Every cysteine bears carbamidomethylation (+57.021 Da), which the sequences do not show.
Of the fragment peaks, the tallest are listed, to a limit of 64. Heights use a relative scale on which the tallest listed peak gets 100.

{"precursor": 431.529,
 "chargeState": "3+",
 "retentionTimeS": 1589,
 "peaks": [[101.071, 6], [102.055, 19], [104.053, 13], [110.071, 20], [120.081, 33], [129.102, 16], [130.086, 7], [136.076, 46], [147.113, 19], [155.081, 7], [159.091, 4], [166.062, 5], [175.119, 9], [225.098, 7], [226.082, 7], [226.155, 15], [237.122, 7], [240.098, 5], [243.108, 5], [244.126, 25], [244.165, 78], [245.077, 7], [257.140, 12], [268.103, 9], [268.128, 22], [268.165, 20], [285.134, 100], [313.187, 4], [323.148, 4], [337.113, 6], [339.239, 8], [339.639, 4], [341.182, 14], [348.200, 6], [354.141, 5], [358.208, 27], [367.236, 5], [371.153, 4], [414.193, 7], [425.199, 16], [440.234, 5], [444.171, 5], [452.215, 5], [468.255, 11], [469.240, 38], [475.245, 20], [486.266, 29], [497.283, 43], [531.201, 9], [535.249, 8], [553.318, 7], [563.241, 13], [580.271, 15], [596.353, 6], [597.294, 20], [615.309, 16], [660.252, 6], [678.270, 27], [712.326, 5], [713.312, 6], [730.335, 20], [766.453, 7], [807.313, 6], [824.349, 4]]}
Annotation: 147.113: y1, 244.165: y2, 358.208: y3, 486.266: y4, 615.309: y5, 730.335: y6, 285.134: b2, 563.241: b4, 678.270: b5, 339.639: b5²⁺, 807.313: b6, 129.102: y1-H2O, 130.086: y1-NH3, 226.155: y2-H2O, 341.182: y3-NH3, 468.255: y4-H2O, 469.240: y4-NH3, 597.294: y5-H2O, 712.326: y6-H2O, 713.312: y6-NH3, 414.193: b3-H2O, 660.252: b5-H2O, 257.140: a2, 535.249: a4, 243.108: QN internal, 245.077: DE internal, 531.201: HFMD internal, 101.071: imm Q, 102.055: imm E, 104.053: imm M, 110.071: imm H, 120.081: imm F
Proposed peptide: FHFMDEQNPK (prob. 99%)
Chemical formula: C58H81N15O17S | Theoretical neutral mass: 1291.5656 Da | Matched intensity: 64% | Bonds covered: 7 of 9 | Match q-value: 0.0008 | Precursor neutral mass: 1291.565 Da

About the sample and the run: Experimental condition: run type: standard; material: synthetic tryptic peptide pool. The peptide ions were fragmented by HCD; the mass spectrometer was Orbitrap Fusion ETD. The peptides are synthetic standards.